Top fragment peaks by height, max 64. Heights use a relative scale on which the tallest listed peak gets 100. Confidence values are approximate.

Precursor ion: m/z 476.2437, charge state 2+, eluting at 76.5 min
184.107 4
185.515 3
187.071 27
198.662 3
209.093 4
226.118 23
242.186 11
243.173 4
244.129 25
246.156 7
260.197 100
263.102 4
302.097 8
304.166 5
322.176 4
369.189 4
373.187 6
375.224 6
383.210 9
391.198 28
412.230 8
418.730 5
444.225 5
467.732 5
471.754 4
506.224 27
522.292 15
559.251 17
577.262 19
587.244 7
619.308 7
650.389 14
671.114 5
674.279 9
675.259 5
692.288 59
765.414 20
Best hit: DADKFDIK
Conf.: high
Molecular formula: C42H66N10O15
Mass error: +2.0 ppm
Matched intensity: 81%
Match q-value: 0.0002
Protein's organism: Chlorobaculum tepidum
Neutral mass: 950.473 Da
Specificity: one end was not made by the enzyme
Stretches of unproven order: I7-K8
Assigned peaks: 260.197 is y_2; 692.288 is b_6; 391.198 is internal DKF; 506.224 is internal DKFD; 187.071 is b_2; 244.129 is internal DK; 765.414 is y_6; 577.262 is b_5; 559.251 is b_5-H2O; 522.292 is y_4; 650.389 is y_5; 242.186 is y_2-H2O; 674.279 is b_6-H2O; 383.210 is y_6++; 302.097 is b_3; 375.224 is y_3; 418.730 is y_7++; 675.259 is b_6-NH3; 467.732 is precursor-NH3++; 243.173 is y_2-NH3; 263.102 is internal FD

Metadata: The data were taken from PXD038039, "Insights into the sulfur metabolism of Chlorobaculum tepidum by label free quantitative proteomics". The sample was prepared from Chlorobaculum tepidum TLS. Recorded for this sample: material: whole cell lysate; time: 20 hours post incubation. The peptides result from digestion with trypsin. Fragmentation by HCD.